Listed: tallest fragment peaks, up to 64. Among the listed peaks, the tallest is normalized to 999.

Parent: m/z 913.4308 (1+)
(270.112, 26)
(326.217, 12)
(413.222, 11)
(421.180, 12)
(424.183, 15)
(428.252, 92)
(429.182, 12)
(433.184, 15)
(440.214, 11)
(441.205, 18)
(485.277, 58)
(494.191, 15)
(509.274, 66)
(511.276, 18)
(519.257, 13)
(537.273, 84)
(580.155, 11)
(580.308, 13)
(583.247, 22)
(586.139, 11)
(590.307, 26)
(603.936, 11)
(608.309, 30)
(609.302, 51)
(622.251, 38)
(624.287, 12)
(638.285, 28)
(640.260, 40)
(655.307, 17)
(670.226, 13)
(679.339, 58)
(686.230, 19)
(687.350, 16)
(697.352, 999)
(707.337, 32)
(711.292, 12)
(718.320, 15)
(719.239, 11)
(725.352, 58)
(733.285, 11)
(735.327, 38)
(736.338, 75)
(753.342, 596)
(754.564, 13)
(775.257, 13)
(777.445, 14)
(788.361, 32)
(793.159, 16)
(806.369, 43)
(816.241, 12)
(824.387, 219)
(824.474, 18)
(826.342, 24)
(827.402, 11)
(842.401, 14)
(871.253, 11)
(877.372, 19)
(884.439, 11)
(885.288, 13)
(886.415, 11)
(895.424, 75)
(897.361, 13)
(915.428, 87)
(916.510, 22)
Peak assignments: 428.252 y(5); 485.277 y(6); 697.352 y(8); 583.247 b(6); 640.260 b(7); 753.342 b(8); 824.387 b(9); 679.339 y(8)-H2O; 622.251 b(7)-H2O; 735.327 b(8)-H2O; 806.369 b(9)-H2O; 725.352 a(8); 895.424 p-H2O; 270.112 PDG internal; 424.183 PDGPG internal; 537.273 PDGPGI internal
Ranking:
1. SEPDGPGIAA: secure
Modified residues: none
Formula: C38H60N10O16
Mass error: +5.1 ppm
Cleavages seen: 7 of 9
Protein: Peroxisomal carnitine O-octanoyltransferase (CROT, Q9UKG9)
Location: 230-239
Residues whose order the peaks leave open: S1-E2, P3-D4

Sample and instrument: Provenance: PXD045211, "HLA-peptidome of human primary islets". Taxonomy: Homo sapiens. Sample details: material: pancreatic islets; clinical group: non-diabetic donor; treatment: none (untreated); extract: HLA class I-bound peptides (W6/32 immunoprecipitation). These are peptides measured without any protease digest. What were the spectra measured on? timsTOF SCP.